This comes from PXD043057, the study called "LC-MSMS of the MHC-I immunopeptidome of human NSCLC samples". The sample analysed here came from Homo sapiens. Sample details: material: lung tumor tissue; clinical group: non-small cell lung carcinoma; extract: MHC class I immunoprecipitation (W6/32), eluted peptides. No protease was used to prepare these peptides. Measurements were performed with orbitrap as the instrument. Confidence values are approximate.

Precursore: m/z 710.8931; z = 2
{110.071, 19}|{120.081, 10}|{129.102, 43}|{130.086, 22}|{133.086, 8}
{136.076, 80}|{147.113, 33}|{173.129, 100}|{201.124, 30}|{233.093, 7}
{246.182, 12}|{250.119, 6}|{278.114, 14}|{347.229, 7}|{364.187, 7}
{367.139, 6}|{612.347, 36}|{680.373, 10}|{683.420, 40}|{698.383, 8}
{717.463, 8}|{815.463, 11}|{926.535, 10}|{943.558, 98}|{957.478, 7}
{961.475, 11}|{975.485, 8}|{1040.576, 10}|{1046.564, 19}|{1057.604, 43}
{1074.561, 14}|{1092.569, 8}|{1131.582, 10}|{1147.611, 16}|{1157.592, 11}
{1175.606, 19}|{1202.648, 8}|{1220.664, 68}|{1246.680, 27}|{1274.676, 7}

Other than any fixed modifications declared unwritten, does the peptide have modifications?
The answer is no.

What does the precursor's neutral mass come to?
1419.772 Da, obtained as 2 × (m/z − 1.00728).

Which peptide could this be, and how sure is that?
1. SIYNPERTITVK, 99%

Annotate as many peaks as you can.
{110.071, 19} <unknown>|{120.081, 10} <unknown>|{129.102, 43} <y1-H2O>|{130.086, 22} <y1-NH3>|{133.086, 8} <unknown>
{136.076, 80} <Y immonium>|{147.113, 33} <y1>|{173.129, 100} <a2>|{201.124, 30} <b2>|{233.093, 7} <unknown>
{246.182, 12} <y2>|{250.119, 6} <YN-CO internal>|{278.114, 14} <YN internal>|{347.229, 7} <y3>|{364.187, 7} <b3>
{367.139, 6} <unknown>|{612.347, 36} <unknown>|{680.373, 10} <unknown>|{683.420, 40} <unknown>|{698.383, 8} <PERTIT internal>
{717.463, 8} <y6>|{815.463, 11} <unknown>|{926.535, 10} <y8-NH3>|{943.558, 98} <y8>|{957.478, 7} <unknown>
{961.475, 11} <b8>|{975.485, 8} <unknown>|{1040.576, 10} <y9-NH3>|{1046.564, 19} <a9>|{1057.604, 43} <y9>
{1074.561, 14} <b9>|{1092.569, 8} <unknown>|{1131.582, 10} <unknown>|{1147.611, 16} <a10>|{1157.592, 11} <b10-H2O>
{1175.606, 19} <b10>|{1202.648, 8} <y10-H2O>|{1220.664, 68} <y10>|{1246.680, 27} <a11>|{1274.676, 7} <b11>